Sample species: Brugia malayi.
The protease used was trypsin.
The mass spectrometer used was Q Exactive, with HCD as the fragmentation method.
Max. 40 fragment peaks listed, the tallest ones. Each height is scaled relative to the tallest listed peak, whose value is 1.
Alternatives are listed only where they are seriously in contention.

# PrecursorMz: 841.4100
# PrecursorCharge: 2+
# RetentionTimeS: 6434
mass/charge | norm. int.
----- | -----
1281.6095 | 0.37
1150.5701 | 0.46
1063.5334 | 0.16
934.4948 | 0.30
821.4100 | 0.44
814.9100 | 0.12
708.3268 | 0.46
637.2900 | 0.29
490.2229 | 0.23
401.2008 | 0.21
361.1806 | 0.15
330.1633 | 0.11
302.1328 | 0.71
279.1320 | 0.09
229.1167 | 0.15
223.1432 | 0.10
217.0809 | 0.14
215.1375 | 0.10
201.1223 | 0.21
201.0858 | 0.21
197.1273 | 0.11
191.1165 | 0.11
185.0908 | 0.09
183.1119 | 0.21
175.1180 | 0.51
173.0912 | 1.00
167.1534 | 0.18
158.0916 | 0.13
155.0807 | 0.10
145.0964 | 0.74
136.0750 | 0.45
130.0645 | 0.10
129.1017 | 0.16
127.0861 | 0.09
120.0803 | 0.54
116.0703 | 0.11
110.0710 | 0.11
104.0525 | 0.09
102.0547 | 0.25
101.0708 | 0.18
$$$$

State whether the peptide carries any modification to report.
No, none to report.

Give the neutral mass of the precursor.
1680.805 Da, where the mass equals 2 times (m/z − 1.00728).

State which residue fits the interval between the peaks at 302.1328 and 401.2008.
Observed difference: 99.0680. Matching residue: valine (V). Residue mass: 99.0684.

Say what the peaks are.
- 175.1180: y1
- 361.1806: y3
- 490.2229: y4
- 637.2900: y5
- 708.3268: y6
- 821.4100: y7
- 934.4948: y8
- 1063.5334: y9
- 1150.5701: y10
- 1281.6095: y11
- 173.0912: b2
- 302.1328: b3
- 401.2008: b4
- 158.0916: y1-NH3
- 155.0807: b2-H2O
- 145.0964: a2
- 201.0858: internal AE
- 201.1223: internal EV-CO
- 217.0809: internal SE
- 229.1167: internal EV
- 330.1633: internal SEI
- 102.0547: immonium E
- 104.0525: immonium M
- 120.0803: immonium F

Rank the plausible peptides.
TAEVMSEILAFEADR (99%)

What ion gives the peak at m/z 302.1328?
The m/z 302.1328 peak is b3, meaning the first 3 residues (TAE), charge 1+.

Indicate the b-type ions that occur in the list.
b2, b3 and b4.

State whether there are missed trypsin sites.
Zero missed sites.

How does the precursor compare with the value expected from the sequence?
The m/z calculates to 841.4087, so the error is +1.5 ppm.